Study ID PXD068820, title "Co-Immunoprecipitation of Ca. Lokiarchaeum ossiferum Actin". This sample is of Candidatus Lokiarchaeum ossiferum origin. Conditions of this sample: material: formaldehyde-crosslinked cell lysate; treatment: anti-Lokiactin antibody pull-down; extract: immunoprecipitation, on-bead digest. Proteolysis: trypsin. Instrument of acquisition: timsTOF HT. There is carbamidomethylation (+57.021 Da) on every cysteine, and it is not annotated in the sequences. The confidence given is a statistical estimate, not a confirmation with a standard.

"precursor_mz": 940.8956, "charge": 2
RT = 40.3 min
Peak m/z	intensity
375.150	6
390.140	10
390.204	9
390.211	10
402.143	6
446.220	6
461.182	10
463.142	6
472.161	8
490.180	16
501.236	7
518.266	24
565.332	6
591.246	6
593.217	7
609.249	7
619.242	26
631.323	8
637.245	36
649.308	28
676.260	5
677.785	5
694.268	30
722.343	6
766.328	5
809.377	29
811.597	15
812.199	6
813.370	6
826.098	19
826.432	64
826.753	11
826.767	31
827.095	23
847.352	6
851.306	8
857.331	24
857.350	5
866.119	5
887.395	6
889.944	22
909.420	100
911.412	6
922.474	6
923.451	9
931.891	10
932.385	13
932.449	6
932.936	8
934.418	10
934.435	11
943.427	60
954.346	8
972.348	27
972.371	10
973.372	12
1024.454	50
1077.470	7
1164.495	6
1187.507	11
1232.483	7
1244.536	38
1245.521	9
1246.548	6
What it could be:
1) STADDFGYDPYMQGTGR, 99%
Theoretical neutral mass: 1879.7683 Da
Backbone bonds with an ion: 9 of 16
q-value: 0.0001
Source protein: Peptidase S8/S53 domain-containing protein (NEF87_001474, A0ABY6HNV3)
Protein's organism: Candidatus Lokiarchaeum
Residues whose order the peaks leave open: S1-D4, P10-Y11, G14-R17
Fragment annotation: b4 375.15; y4 390.21; b5-H2O 472.16; b5 490.18; y5-NH3 501.24; y5 518.27; a6 609.25; b6-H2O 619.24; b6 637.25; y6 649.31; b7-H2O 676.26; b7 694.27; b8 857.33; y8 909.42; precursor-H2O²⁺ 931.89; precursor-NH3²⁺ 932.39; b9-H2O 954.35; b9 972.35; y9 1024.45; y10 1187.51; b11 1232.48; y11 1244.54